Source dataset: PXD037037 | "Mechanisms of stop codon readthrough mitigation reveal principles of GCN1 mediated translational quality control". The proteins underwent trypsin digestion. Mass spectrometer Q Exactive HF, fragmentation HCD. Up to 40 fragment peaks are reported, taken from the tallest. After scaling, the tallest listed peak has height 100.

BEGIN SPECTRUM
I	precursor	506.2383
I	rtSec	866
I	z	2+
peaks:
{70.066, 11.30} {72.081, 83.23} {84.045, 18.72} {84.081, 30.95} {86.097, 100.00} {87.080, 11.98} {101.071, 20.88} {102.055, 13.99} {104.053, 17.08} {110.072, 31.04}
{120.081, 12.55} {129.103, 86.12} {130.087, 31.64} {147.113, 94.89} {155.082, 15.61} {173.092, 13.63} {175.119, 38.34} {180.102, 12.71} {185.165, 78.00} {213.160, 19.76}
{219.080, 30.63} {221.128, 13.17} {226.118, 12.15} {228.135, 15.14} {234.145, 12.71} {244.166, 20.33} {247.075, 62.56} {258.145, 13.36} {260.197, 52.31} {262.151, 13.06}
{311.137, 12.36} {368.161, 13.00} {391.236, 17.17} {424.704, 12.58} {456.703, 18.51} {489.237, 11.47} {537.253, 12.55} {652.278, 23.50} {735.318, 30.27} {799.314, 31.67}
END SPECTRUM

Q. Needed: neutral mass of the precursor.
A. It is 1010.462 Da, since (m/z − 1.00728) × 2 gives that value.

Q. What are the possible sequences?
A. {"VLM[Oxidation]DDSTSK": 0.99}

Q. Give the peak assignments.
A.
72.081	Imm-V
84.081	Imm-K-17
86.097	Imm-L/I
104.053	Imm-M
129.103	y1-18
130.087	y1-17
147.113	y1
185.165	a2
213.160	b2
234.145	y2
424.704	y8-64^2
456.703	y8^2
537.253	y5
652.278	y6
735.318	y7-64
799.314	y7

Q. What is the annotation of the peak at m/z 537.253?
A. Identity of m/z 537.253: y5 - the last 5 residues (DSTSK), charge 1+.